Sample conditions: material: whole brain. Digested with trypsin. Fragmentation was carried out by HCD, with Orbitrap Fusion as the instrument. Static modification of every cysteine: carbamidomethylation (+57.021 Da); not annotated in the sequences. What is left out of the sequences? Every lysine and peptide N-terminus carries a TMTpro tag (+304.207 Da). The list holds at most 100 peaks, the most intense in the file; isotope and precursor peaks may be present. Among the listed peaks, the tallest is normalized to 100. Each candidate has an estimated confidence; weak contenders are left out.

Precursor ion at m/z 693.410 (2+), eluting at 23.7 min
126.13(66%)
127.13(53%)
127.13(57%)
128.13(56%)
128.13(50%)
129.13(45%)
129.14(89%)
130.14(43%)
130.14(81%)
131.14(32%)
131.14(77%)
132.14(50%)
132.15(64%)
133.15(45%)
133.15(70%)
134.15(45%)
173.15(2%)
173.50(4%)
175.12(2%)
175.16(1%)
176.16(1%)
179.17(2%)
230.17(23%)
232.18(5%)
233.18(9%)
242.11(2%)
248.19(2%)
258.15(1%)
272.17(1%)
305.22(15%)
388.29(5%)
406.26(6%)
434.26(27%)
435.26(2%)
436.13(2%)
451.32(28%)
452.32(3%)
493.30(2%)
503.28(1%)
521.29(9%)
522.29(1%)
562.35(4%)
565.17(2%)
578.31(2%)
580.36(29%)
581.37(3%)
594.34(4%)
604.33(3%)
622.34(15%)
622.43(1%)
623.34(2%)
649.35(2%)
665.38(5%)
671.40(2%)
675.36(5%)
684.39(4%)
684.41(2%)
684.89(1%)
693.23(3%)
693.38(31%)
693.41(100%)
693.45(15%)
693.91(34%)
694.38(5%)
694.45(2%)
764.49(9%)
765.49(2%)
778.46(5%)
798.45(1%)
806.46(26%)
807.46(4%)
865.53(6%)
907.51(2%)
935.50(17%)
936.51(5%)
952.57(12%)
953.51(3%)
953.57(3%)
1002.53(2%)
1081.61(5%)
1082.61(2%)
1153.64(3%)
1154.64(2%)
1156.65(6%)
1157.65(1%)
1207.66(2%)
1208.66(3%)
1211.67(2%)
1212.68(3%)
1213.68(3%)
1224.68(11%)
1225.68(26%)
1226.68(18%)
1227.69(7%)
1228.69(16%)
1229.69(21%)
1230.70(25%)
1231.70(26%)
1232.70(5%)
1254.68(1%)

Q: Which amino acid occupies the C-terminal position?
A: Lysine [K].

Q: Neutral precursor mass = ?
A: 1384.805 Da, calculated as (m/z − 1.00728) × 2.

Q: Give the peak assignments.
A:
- y1 +K, 451.32
- y2 +E, 580.36
- y4 +AI, 764.49
- y5 +T, 865.53
- y6 +S, 952.57
- b1 +E, 434.26
- b2 +S, 521.29
- b3 +T, 622.34
- b5 +AI, 806.46
- b6 +E, 935.50
- y2-H2O, 562.35
- b2-H2O, 503.28
- b3-H2O, 604.33
- b4-H2O, 675.36
- a1, 406.26
- a2, 493.30
- a3, 594.34
- a5, 778.46
- a6, 907.51
- precursor-H2O 2+, 684.41
- precursor 2+, 693.41
- intact tag, 305.22
- tag reporter, 126.13
- tag reporter, 127.13
- tag reporter, 127.13
- tag reporter, 128.13
- tag reporter, 128.13
- tag reporter, 129.13
- tag reporter, 129.14
- tag reporter, 130.14
- tag reporter, 130.14
- tag reporter, 131.14
- tag reporter, 131.14
- tag reporter, 132.14
- tag reporter, 132.15
- tag reporter, 133.15
- tag reporter, 133.15
- tag reporter, 134.15
- b1 isotope, 435.26
- y1 isotope, 452.32
- b2 isotope, 522.29
- y2 isotope, 581.37
- b3 isotope, 623.34
- precursor 2+ isotope, 693.91
- y4 isotope, 765.49
- b5 isotope, 807.46
- b6 isotope, 936.51
- y6 isotope, 953.57

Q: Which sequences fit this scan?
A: ESTAIEK
ID confidence: 90%

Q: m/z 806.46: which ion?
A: mz=806.46; ion=b5; description=the first 5 residues (ESTAI), charge 1+